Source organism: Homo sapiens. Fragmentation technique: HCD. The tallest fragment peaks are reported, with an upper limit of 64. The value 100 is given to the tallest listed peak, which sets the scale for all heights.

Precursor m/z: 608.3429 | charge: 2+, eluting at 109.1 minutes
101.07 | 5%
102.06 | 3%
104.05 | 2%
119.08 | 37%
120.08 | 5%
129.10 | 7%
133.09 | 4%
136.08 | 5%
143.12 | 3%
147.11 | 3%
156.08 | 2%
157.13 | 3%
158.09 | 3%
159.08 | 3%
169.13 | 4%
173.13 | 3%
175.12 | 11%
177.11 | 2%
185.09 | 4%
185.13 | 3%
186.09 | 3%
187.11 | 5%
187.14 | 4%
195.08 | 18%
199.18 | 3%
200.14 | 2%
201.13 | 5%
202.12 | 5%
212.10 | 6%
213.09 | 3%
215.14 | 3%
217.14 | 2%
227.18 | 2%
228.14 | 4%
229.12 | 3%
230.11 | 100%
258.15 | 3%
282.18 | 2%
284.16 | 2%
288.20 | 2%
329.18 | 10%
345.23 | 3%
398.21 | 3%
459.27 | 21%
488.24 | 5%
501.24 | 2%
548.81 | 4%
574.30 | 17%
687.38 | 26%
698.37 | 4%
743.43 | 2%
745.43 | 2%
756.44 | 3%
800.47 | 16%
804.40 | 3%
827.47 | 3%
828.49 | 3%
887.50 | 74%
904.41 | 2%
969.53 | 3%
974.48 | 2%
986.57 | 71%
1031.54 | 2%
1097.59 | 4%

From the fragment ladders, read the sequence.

The precursor sits at m/z 608.3429 with charge 2+, so the neutral mass is 1214.671 Da.

y ladder, starting at 19.018 for water plus a proton, read from the C-terminus:
y1 175.12: +156.10 = R
y2 288.20: +113.08 = L/I
y3 345.23: +57.03 = G
y4 459.27: +114.04 = N
y5 574.30: +115.03 = D
y6 687.38: +113.08 = L/I
y7 800.47: +113.09 = L/I
y8 887.50: +87.03 = S
y9 986.57: +99.07 = V
Last y ion to whole peptide (MH+): 229.11 = possibly Q + T

The b ions, taken from the N-terminus, build up from a proton (1.007):
b2 230.11: +229.10 = possibly Q + T
b3 329.18: +99.07 = V

Partial sequence: [229.10]VSLLDNGLR. Any L could be I.

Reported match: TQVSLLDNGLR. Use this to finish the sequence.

Gap 229.10 -> TQ (229.106)
The whole peptide comes to 1214.662 Da, against 1214.671 measured.

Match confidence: 99%
Matched peaks:
- Imm-Q, 101.07
- y1-NH3, 158.09
- int SL-CO, 173.13
- y1, 175.12
- int VS, 187.11
- int LL-CO, 199.18
- int QV-CO, 200.14
- int SL, 201.13
- a2, 202.12
- b2-H2O, 212.10
- b2-NH3, 213.09
- int LL, 227.18
- int QV, 228.14
- int LD, 229.12
- b2, 230.11
- y2, 288.20
- b3, 329.18
- y3, 345.23
- b4-H2O, 398.21
- y4, 459.27
- y10-H2O++, 548.81
- y5, 574.30
- y6, 687.38
- y7, 800.47
- y8, 887.50
- y9-NH3, 969.53
- y9, 986.57
- y10-NH3, 1097.59